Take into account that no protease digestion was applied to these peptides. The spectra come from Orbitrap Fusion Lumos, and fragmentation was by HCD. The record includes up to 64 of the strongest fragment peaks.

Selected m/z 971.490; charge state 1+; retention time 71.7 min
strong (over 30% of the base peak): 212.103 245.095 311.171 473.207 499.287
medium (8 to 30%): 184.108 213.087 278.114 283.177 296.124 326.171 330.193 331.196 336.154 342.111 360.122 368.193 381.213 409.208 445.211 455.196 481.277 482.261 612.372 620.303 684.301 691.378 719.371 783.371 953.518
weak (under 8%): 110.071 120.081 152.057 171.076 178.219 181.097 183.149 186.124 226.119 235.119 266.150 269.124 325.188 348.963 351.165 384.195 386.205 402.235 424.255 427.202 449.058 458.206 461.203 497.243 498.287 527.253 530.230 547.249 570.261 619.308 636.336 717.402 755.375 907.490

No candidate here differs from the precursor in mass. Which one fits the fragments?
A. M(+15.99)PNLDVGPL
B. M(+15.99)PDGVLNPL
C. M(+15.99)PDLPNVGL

Option: C; peptide: M(+15.99)PDLPNVGL.

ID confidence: 99%
Peak annotations: 181.097 -> b2-CH4SO, 245.095 -> b2, 296.124 -> b3-CH4SO, 311.171 -> internal PNV, 325.188 -> internal LPN, 326.171 -> internal PDL, 360.122 -> b3, 368.193 -> internal PNVG, 402.235 -> y4, 409.208 -> b4-CH4SO, 424.255 -> internal LPNV, 445.211 -> a4, 455.196 -> b4-H2O, 473.207 -> b4, 482.261 -> y5-NH3, 499.287 -> y5, 570.261 -> b5, 612.372 -> y6, 620.303 -> b6-CH4SO, 636.336 -> internal PDLPNV, 684.301 -> b6, 719.371 -> b7-CH4SO, 755.375 -> a7, 783.371 -> b7, 907.490 -> precursor-CH4SO